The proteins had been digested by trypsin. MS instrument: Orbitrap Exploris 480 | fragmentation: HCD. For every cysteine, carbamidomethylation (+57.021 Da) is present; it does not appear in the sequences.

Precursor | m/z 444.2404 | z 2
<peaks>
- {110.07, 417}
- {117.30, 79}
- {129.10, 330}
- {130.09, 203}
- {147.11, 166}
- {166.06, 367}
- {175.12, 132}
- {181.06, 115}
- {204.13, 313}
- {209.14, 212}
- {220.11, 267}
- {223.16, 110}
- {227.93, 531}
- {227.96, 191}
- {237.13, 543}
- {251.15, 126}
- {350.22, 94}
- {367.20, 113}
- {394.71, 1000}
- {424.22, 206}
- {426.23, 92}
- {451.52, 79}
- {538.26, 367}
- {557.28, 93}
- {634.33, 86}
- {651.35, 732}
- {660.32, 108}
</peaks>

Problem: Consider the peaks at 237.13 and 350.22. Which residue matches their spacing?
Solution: Observed 113.09, residue mass 113.08, matched to leucine or isoleucine (L/I).

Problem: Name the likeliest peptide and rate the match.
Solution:
1) VHINGYGK (prob. 99%)

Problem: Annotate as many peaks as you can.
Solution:
- H immonium, 110.07
- y1-H2O+, 129.10
- y1-NH3+, 130.09
- y1+, 147.11
- y2+, 204.13
- a2+, 209.14
- int(HI-CO), 223.16
- b2+, 237.13
- int(HI), 251.15
- b3+, 350.22
- y3+, 367.20
- y7++, 394.71
- y4+, 424.22
- y5+, 538.26
- y6+, 651.35

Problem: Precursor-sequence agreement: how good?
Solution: The theoretical m/z is 444.2403, which gives an error of +0.2 ppm.

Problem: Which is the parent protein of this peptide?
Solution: Dihydrolipoyl dehydrogenase (DLD, G5C2C6, Heterocephalus glaber), residues 148 to 155.

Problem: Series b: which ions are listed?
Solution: b2 and b3.

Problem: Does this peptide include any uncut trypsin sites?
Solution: None were missed.